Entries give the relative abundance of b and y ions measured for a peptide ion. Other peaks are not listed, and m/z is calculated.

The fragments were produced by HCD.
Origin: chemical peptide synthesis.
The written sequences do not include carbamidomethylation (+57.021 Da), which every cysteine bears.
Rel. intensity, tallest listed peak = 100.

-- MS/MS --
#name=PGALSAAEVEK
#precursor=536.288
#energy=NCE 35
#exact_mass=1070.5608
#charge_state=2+
mz=147.113 int=18 <y1>
mz=155.081 int=58 <b2>
mz=226.119 int=100 <b3>
mz=276.155 int=18 <y2>
mz=339.203 int=19 <b4>
mz=375.224 int=20 <y3>
mz=426.235 int=6 <b5>
mz=497.272 int=4 <b6>
mz=504.266 int=10 <y4>
mz=568.309 int=5 <b7>
mz=575.304 int=13 <y5>
mz=646.341 int=17 <y6>
mz=697.352 int=10 <b8>
mz=733.373 int=55 <y7>
mz=796.420 int=3 <b9>
mz=846.457 int=21 <y8>
mz=917.494 int=17 <y9>
mz=925.463 int=1 <b10>
mz=974.515 int=46 <y10>

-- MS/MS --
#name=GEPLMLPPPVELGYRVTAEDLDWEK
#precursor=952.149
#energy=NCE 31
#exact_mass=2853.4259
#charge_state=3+
mz=147.113 int=4 <y1>
mz=187.071 int=3 <b2>
mz=276.155 int=3 <y2>
mz=284.124 int=7 <b3>
mz=397.208 int=7 <b4>
mz=462.235 int=11 <y3>
mz=528.249 int=13 <b5>
mz=577.262 int=4 <y4>
mz=641.333 int=15 <b6>
mz=690.346 int=8 <y5>
mz=805.373 int=2 <y6>
mz=961.978 int=1 <y16²⁺>
mz=1005.452 int=1 <y8>
mz=1010.505 int=11 <y17²⁺>
mz=1025.537 int=1 <b19²⁺>
mz=1059.031 int=36 <y18²⁺>
mz=1106.500 int=2 <y9>
mz=1107.557 int=100 <y19²⁺>
mz=1164.099 int=12 <y20²⁺>
mz=1334.688 int=1 <y23²⁺>
mz=1581.754 int=2 <y13>
mz=1694.838 int=1 <y14>

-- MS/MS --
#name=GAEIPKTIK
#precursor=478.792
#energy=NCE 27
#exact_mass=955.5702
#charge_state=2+
mz=129.066 int=30 <b2>
mz=147.113 int=12 <y1>
mz=258.108 int=63 <b3>
mz=260.197 int=2 <y2>
mz=293.700 int=3 <y5²⁺>
mz=349.198 int=1 <b7²⁺>
mz=350.242 int=4 <y6²⁺>
mz=361.245 int=5 <y3>
mz=371.193 int=6 <b4>
mz=414.763 int=13 <y7²⁺>
mz=450.282 int=8 <y8²⁺>
mz=468.245 int=1 <b5>
mz=489.340 int=2 <y4>
mz=586.392 int=100 <y5>
mz=596.340 int=1 <b6>
mz=697.388 int=3 <b7>
mz=699.476 int=18 <y6>
mz=810.472 int=6 <b8>
mz=828.519 int=14 <y7>

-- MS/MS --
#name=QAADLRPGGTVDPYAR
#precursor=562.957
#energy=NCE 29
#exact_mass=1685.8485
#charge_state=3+
mz=136.074 int=3 <imm Y>
mz=175.119 int=4 <y1>
mz=200.103 int=5 <b2>
mz=246.156 int=1 <y2>
mz=253.640 int=14 <y4²⁺>
mz=271.140 int=2 <b3>
mz=311.153 int=5 <y5²⁺>
mz=409.219 int=5 <y3>
mz=506.272 int=100 <y4>
mz=516.759 int=5 <y10²⁺>
mz=594.810 int=10 <y11²⁺>
mz=621.299 int=22 <y5>
mz=651.352 int=49 <y12²⁺>
mz=708.865 int=24 <y13²⁺>
mz=720.367 int=4 <y6>
mz=721.357 int=1 <b14²⁺>
mz=744.384 int=40 <y14²⁺>
mz=779.902 int=14 <y15²⁺>
mz=821.415 int=1 <y7>
mz=878.437 int=1 <y8>
mz=935.458 int=2 <y9>
mz=1032.511 int=5 <y10>

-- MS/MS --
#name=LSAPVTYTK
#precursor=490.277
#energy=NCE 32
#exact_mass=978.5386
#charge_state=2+
mz=147.113 int=5 <y1>
mz=201.123 int=31 <b2>
mz=248.160 int=10 <y2>
mz=272.160 int=1 <b3>
mz=306.174 int=1 <y5²⁺>
mz=354.700 int=87 <y6²⁺>
mz=369.213 int=3 <b4>
mz=390.219 int=13 <y7²⁺>
mz=411.224 int=17 <y3>
mz=512.271 int=38 <y4>
mz=611.340 int=18 <y5>
mz=708.393 int=100 <y6>
mz=779.430 int=44 <y7>
mz=866.462 int=52 <y8>

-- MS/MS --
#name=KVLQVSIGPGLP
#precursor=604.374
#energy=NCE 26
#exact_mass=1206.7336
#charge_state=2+
mz=116.071 int=100 <y1>
mz=228.171 int=2 <b2>
mz=229.155 int=5 <y2>
mz=286.176 int=1 <y3>
mz=341.255 int=5 <b3>
mz=383.229 int=8 <y4>
mz=413.263 int=3 <b8²⁺>
mz=440.250 int=5 <y5>
mz=461.790 int=3 <b9²⁺>
mz=469.313 int=7 <b4>
mz=490.300 int=25 <b10²⁺>
mz=546.842 int=19 <b11²⁺>
mz=553.334 int=1 <y6>
mz=568.382 int=26 <b5>
mz=640.366 int=3 <y7>
mz=655.414 int=3 <b6>
mz=739.435 int=1 <y8>
mz=768.498 int=15 <b7>
mz=825.519 int=15 <b8>
mz=867.493 int=1 <y9>
mz=922.572 int=1 <b9>
mz=979.594 int=60 <b10>
mz=980.578 int=24 <y10>
mz=1092.678 int=74 <b11>

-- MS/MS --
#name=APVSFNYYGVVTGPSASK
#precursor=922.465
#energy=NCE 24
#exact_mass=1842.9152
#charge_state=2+
mz=147.113 int=12 <y1>
mz=169.097 int=44 <b2>
mz=234.145 int=17 <y2>
mz=268.166 int=43 <b3>
mz=305.182 int=11 <y3>
mz=355.198 int=26 <b4>
mz=489.267 int=24 <y5>
mz=502.266 int=19 <b5>
mz=546.288 int=60 <y6>
mz=616.309 int=27 <b6>
mz=647.336 int=74 <y7>
mz=746.404 int=69 <y8>
mz=779.372 int=34 <b7>
mz=845.473 int=13 <y9>
mz=886.946 int=35 <y17²⁺>
mz=902.494 int=94 <y10>
mz=942.436 int=9 <b8>
mz=1065.557 int=100 <y11>
mz=1098.526 int=21 <b10>
mz=1197.594 int=19 <b11>
mz=1228.621 int=52 <y12>
mz=1298.642 int=10 <b12>
mz=1342.664 int=54 <y13>
mz=1489.732 int=20 <y14>
mz=1576.764 int=44 <y15>
mz=1675.833 int=9 <y16>

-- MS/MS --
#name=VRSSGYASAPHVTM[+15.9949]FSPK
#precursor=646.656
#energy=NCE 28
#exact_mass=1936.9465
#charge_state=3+
mz=147.113 int=12 <y1>
mz=244.135 int=4 <b5²⁺>
mz=244.166 int=66 <y2>
mz=331.198 int=6 <y3>
mz=404.701 int=8 <b8²⁺>
mz=478.266 int=4 <y4>
mz=481.742 int=13 <y8²⁺>
mz=488.746 int=4 <b10²⁺>
mz=530.268 int=100 <y9²⁺>
mz=557.275 int=57 <b11²⁺>
mz=565.787 int=12 <y10²⁺>
mz=606.810 int=29 <b12²⁺>
mz=609.303 int=8 <y11²⁺>
mz=650.326 int=15 <b6>
mz=657.333 int=14 <b13²⁺>
mz=721.363 int=14 <b7>
mz=726.349 int=27 <y6>
mz=726.353 int=27 <y13²⁺>
mz=730.851 int=23 <b14²⁺>
mz=754.864 int=4 <y14²⁺>
mz=798.380 int=5 <y15²⁺>
mz=804.385 int=17 <b15²⁺>
mz=808.395 int=20 <b8>
mz=825.417 int=30 <y7>
mz=841.896 int=5 <y16²⁺>
mz=847.901 int=40 <b16²⁺>
mz=879.432 int=95 <b9>
mz=962.476 int=18 <y8>
mz=1059.529 int=28 <y9>
mz=1113.544 int=5 <b11>